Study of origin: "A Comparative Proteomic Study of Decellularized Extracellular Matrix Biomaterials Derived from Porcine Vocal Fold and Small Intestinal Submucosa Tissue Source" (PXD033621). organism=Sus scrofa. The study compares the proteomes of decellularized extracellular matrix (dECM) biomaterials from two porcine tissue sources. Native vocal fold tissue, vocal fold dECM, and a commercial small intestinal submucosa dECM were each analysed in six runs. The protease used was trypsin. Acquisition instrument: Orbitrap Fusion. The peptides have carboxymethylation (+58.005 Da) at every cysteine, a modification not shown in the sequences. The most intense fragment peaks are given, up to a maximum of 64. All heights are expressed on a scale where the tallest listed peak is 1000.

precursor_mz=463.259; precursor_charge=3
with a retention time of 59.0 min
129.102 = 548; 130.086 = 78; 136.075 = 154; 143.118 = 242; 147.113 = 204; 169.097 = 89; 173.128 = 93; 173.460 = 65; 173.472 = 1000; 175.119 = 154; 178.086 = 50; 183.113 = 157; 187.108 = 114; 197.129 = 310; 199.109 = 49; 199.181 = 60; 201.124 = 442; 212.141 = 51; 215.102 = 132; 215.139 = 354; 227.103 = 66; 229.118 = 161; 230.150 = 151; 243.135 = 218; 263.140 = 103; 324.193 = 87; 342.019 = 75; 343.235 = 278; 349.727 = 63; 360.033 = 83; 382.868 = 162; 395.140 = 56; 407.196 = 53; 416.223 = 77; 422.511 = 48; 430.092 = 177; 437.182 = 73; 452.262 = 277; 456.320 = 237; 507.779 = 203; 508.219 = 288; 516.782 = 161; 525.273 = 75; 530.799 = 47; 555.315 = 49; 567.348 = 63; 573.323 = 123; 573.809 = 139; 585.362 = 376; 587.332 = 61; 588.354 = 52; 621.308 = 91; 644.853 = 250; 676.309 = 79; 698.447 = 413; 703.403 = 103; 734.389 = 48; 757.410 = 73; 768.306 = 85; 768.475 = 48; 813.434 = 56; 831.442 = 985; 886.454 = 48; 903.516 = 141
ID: VDLTKPLIATCR
Assignment confidence: 99%
Modified residues: only the fixed ones
Elemental formula: C60H106N16O19S
Calculated monoisotopic mass: 1386.7541 Da
Intensity explained: 24%
Backbone bonds with an ion: 9 of 11
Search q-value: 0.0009
Measured neutral mass: 1386.755 Da
Stretches of unproven order: T4-K5, T10-C11
Interpreted peaks:
y1	175.12
a2	187.11
b2	215.10
internal LTK	343.24
y7++	416.22
y3	437.18
y4	508.22
y9++	530.80
y10++	587.33
y5	621.31
y11++	644.85
y6	734.39
y7-H2O	813.43
y7	831.44